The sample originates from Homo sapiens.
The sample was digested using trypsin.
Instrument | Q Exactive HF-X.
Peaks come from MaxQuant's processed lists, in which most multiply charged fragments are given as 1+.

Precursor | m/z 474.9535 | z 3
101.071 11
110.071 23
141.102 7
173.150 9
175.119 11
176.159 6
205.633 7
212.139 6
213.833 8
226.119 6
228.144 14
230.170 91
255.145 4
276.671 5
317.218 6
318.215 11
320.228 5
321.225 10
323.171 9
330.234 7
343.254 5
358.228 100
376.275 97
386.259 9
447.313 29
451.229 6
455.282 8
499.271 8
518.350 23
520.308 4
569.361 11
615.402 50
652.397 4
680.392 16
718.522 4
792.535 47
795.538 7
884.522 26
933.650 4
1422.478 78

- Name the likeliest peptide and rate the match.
  #1 [+229.1629]-QPPQQPAAK[+229.1629] (very strong, 99%)

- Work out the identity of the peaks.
  Imm-Q: 101.071
internal PQ: 226.119
whole tag: 230.170
internal PPQ: 323.171
a1: 330.234
b1: 358.228
y1: 376.275
y2: 447.313
internal PPQQ: 451.229
b2: 455.282
y3: 518.350
y4: 615.402
a4: 652.397
b4: 680.392

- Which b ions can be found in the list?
  b1, b2 and b4.

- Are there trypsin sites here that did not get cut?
  None were missed.